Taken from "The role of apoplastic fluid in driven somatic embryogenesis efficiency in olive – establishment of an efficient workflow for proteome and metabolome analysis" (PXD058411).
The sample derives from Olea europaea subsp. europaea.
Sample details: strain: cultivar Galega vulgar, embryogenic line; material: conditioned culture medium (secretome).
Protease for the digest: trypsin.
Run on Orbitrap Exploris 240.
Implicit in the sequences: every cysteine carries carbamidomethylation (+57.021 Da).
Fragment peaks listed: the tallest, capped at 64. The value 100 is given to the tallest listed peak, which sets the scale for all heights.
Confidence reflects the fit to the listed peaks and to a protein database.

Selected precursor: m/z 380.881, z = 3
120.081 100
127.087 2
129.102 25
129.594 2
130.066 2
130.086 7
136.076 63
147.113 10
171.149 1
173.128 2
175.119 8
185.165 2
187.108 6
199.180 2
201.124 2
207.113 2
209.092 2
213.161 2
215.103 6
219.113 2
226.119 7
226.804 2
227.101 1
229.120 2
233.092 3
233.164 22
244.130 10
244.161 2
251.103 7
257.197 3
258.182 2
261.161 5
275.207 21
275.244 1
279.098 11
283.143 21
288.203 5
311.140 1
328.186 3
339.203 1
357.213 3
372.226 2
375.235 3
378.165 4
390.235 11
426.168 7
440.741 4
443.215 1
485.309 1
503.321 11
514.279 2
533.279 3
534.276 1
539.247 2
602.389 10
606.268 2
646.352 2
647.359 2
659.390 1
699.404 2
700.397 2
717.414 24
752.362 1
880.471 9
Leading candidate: LFYDVLDKK (high)
Formula: C55H85N11O15
Bonds covered: 8 of 8
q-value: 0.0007
Source protein: Cytochrome b561 and DOMON domain-containing At3g25290-like (OLEA9_A029057, A0A8S0QED5)
Protein positions: 186-194
Taxon: Olea europaea
Observed mass: 1139.621 Da
Residues the ladder does not order: none
Fragment matches: y1 (147.11), y2 (275.21), y3 (390.24), y4 (503.32), y5 (602.39), y6 (717.41), y7 (880.47), y7 2+ (440.74), y8 2+ (514.28), b2 (261.16), b4 (539.25), y1-H2O (129.10), y1-NH3 (130.09), y2-H2O (257.20), y2-NH3 (258.18), y2-NH3 2+ (129.59), y3-H2O (372.23), y3-NH3 2+ (187.11), y4-H2O (485.31), y6-H2O (699.40), y6-NH3 (700.40), a2 (233.16), VL-CO internal (185.17), LD-CO internal (201.12), VL internal (213.16), DV internal (215.10), LD internal (229.12), DK internal (244.13), YD-CO internal (251.10), YD internal (279.10), FY-CO internal (283.14), FY internal (311.14), DVL internal (328.19), LDK internal (357.21), YDV internal (378.17), FYD internal (426.17), DVLD internal (443.22), immonium F (120.08), immonium Y (136.08)